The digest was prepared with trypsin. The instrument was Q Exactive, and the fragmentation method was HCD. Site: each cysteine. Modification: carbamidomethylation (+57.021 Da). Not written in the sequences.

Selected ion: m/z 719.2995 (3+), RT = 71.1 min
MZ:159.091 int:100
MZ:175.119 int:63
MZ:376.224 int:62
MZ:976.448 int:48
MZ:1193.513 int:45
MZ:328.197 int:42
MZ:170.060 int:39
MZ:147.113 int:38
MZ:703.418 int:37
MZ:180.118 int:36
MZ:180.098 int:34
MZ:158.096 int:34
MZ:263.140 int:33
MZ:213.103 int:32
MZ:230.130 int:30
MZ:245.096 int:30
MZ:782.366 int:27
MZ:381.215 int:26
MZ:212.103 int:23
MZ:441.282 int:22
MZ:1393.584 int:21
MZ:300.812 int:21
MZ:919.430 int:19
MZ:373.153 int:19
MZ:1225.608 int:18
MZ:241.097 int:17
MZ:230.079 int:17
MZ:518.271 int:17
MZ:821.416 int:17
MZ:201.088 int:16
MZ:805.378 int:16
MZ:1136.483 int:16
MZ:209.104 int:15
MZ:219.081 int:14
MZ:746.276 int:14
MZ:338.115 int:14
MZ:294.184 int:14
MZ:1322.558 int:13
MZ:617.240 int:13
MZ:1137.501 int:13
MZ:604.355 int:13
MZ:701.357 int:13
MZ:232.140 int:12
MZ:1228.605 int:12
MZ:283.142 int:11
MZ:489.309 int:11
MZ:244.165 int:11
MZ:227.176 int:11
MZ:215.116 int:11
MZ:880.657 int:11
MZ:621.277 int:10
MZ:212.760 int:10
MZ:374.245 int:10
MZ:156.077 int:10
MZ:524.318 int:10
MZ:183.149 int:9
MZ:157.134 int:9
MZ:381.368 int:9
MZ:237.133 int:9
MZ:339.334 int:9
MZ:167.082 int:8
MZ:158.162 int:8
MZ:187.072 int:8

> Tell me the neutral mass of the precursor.
Applying (m/z − 1.00728) × 3 yields 2154.877 Da.

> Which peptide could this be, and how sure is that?
WADNFEAEGCGGSQEHSFK 99%

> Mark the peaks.
| m/z | ion |
|---|---|
| 147.113 | y1 |
| 159.091 | immonium W |
| 230.130 | a2 |
| 294.184 | y2 |
| 373.153 | b3 |
| 381.215 | y3 |
| 518.271 | y4 |
| 617.240 | b5-NH3 |
| 746.276 | b6-NH3 |
| 919.430 | y8 |
| 976.448 | y9 |
| 1136.483 | y10 |
| 1193.513 | y11 |
| 1322.558 | y12 |
| 1393.584 | y13 |